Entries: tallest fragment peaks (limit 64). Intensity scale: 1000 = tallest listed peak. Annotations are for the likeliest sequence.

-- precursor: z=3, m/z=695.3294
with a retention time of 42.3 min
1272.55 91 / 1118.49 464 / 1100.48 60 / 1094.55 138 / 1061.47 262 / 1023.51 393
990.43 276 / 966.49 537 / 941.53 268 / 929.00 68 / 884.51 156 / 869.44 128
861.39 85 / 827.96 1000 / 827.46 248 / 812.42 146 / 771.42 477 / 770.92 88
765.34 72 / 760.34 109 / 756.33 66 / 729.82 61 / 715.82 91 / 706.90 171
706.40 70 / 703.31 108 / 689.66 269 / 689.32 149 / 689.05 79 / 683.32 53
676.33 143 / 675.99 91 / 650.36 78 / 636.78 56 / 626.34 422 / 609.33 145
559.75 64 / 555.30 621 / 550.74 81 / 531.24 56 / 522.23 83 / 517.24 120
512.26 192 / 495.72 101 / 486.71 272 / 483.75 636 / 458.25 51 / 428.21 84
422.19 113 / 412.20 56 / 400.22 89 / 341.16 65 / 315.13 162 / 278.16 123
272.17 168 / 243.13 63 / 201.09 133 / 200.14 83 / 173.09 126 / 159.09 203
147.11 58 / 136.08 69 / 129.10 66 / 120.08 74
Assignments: y2 +PR 272.17, y3 +W 458.25, y4 +P 555.30, y4^2+ 278.16, y5 +A 626.34, y6 +W 812.42, y7 +G 869.44, y8 +P 966.49, y8^2+ 483.75, y9 +G 1023.51, y9^2+ 512.26, y10 +A 1094.55, b5 517.24, b6 +W 703.31, b7 +G 760.34, b8 +T 861.39, b9 +E 990.43, b9^2+ 495.72, b10 +A 1061.47, b10^2+ 531.24, b11 +G 1118.49, b11^2+ 559.75, b13 +PG 1272.55, b13^2+ 636.78, b14^2+ +W 729.82, b15^2+ +A 765.34, b8-H2O^2+ 422.19, b9-H2O^2+ 486.71, b10-H2O^2+ 522.23, b11-H2O 1100.48, b11-H2O^2+ 550.74, b15-H2O^2+ 756.33, parent-NH3^3+ 689.66, int(EA-CO) 173.09, int(EA) 201.09, int(PGW) 341.16, int(PGWA) 412.20, imm. W 159.09
Ranking:
* RSDGTWGTEAGPGWAPWPR - high
Molecular formula: C94H130N28O27
Neutral mass: 2082.966 Da

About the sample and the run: Sample conditions: run type: standard. Fragmentation: HCD. Material: synthetic peptides.